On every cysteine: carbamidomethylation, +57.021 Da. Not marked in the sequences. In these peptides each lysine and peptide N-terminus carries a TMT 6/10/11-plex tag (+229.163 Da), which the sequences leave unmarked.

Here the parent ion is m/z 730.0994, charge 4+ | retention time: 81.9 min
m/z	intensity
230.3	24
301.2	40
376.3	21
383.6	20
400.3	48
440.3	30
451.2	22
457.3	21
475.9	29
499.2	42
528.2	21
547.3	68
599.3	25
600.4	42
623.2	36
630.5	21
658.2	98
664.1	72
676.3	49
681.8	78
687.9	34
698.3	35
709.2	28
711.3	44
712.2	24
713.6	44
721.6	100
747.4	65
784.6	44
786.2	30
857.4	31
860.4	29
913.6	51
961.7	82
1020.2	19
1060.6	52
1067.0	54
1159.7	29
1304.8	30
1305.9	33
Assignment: VGEHNLAAMDGLHEANTAAYGDPTPH, highly likely
Mods: only the fixed ones
Formula: C122[13C]4H190N35[15N]O42S
Calculated monoisotopic mass: 2916.3664 Da
Precursor mass error: +0.7 ppm
Intensity explained: 26%
Bond coverage: 9 of 25
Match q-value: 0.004
Observed mass: 2916.368 Da
Labelled peaks: 301.2 = a1, 383.6 = b5++, 440.3 = b6++, 451.2 = y4, 475.9 = b7++, 623.2 = y6, 630.5 = b16+++, 664.1 = b17+++, 687.9 = b18+++, 786.2 = y7, 857.4 = y8, 1020.2 = y20++, 1067.0 = b19++

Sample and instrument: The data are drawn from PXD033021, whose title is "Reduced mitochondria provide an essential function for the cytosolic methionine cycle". Species sampled: Paratrimastix pyriformis. Sample conditions: material: cells; tmt channels: differential centrifugation subcellular fractions (LOPIT). The digestion used trypsin. MS2 spectra: CID, acquired on Orbitrap Fusion. Fragment m/z values are accurate only to about 0.5.